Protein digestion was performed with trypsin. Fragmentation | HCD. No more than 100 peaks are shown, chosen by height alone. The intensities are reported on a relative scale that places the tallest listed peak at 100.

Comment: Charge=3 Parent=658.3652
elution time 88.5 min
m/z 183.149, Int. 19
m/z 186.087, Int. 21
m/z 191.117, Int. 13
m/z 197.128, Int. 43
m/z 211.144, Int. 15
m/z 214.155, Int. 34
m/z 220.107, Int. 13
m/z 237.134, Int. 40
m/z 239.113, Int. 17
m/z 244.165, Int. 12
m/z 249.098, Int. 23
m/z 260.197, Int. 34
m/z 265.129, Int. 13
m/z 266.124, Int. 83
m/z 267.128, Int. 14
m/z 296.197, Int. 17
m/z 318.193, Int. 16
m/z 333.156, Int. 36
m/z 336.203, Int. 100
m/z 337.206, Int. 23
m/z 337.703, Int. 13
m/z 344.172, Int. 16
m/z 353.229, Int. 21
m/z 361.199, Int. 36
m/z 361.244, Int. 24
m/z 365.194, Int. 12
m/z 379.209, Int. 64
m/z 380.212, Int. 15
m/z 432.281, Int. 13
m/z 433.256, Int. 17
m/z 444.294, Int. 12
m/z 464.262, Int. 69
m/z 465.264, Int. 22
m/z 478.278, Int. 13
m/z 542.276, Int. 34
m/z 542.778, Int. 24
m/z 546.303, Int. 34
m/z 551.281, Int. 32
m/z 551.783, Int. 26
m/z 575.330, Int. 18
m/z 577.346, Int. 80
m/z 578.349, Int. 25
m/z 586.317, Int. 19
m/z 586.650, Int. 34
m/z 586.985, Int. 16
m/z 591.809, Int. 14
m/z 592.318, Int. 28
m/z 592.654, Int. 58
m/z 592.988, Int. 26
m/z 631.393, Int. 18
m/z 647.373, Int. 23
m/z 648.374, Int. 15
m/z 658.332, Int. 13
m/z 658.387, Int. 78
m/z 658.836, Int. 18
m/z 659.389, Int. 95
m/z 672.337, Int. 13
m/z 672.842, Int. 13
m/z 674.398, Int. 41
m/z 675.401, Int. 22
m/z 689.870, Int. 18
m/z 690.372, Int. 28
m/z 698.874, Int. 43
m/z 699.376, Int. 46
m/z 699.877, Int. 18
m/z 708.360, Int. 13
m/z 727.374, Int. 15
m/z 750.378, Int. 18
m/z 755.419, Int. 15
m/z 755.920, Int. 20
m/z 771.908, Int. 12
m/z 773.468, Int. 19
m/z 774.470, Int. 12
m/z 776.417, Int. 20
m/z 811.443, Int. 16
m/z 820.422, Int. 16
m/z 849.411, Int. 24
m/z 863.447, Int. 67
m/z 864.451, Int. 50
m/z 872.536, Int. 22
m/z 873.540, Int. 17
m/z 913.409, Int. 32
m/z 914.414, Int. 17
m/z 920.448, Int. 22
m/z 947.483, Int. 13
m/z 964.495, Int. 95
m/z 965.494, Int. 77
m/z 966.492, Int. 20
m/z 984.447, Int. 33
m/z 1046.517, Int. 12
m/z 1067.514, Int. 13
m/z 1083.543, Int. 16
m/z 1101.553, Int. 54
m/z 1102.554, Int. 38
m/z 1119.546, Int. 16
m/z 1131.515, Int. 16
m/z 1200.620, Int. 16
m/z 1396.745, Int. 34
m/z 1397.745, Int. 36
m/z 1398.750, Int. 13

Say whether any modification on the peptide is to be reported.
No modifications to list.

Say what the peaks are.
183.15 internal-IP-CO | 197.13 internal-PV | 211.14 internal-IP | 237.13 internal-VH | 239.11 internal-HT | 260.20 y2 | 266.12 internal-HQ | 267.13 internal-HQ M+1 | 296.20 internal-PVV | 318.19 b3-H2O | 336.20 b3 | 337.21 b3 M+1 | 337.70 b6²⁺ | 361.24 y3 | 365.19 internal-VHQ | 379.21 internal-HQI | 380.21 internal-HQI M+1 | 432.28 y4 | 433.26 internal-PVVH | 464.26 b4 | 465.26 b4 M+1 | 478.28 internal-VHQI | 542.28 y11-H2O²⁺ | 542.78 y11-H2O²⁺ M+1 | 551.28 y11²⁺ | 551.78 y11²⁺ M+1 | 577.35 b5 | 578.35 b5 M+1 | 591.81 y12-H2O²⁺ | 592.32 y17³⁺ | 592.65 y17³⁺ M+1 | 592.99 y17³⁺ M+2 | 647.37 y7 | 648.37 y7 M+1 | 674.40 b6 | 675.40 b6 M+1 | 689.87 y14-H2O²⁺ | 690.37 y14-H2O²⁺ M+1 | 698.87 y14²⁺ | 699.38 y14²⁺ M+1 | 699.88 y14²⁺ M+2 | 727.37 b14-NH3²⁺ | 755.42 y15²⁺ | 755.92 y15²⁺ M+1 | 773.47 b7 | 774.47 b7 M+1 | 776.42 y8 | 863.45 y9 | 864.45 y9 M+1 | 872.54 b8 | 873.54 b8 M+1 | 964.50 y10 | 965.49 y10 M+1 | 966.49 y10 M+2 | 1083.54 y11-H2O | 1101.55 y11 | 1102.55 y11 M+1 | 1200.62 y12 | 1396.75 y14 | 1397.75 y14 M+1 | 1398.75 y14 M+2

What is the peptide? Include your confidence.
VVHQIPVVHTSESGAATLK (95%)